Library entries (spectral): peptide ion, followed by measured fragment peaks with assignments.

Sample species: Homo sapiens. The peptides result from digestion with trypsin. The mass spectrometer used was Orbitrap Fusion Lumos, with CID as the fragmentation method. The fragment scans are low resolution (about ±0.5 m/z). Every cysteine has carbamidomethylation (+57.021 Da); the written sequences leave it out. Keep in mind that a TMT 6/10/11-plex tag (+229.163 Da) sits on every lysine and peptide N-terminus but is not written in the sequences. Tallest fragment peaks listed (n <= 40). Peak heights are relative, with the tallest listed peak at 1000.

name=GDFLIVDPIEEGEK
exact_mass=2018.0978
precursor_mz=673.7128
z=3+
       mz    height annotation
   261.08       174
   376.23       725        y1
   386.15       171
   445.30       202
   485.26       293
   505.26       276        y2
   515.65       361      y7²⁺
   516.36       198
   543.94       220      b8²⁺
   562.27       371        y3
   573.46       193      y8²⁺
   574.32       292
   600.13       197
   602.30       294
   608.23       199
   617.61       235
   622.45       202
   631.24       173
   644.48       213
   645.34       396
   648.34       543
   652.39      1000
   653.26       282
   655.44       514
   656.30       223
   657.22       187
   659.63       173
   661.85       244
   662.61       288
   664.52       857
   665.24       257     b10²⁺
   667.14       297
   699.41       537
   729.43       341     b11²⁺
   775.50       175        b5
   822.25       336     b13²⁺
   862.45       229
   874.47       346        b6
   989.54       346        b7
  1085.62       377
Confidence in the match: almost certain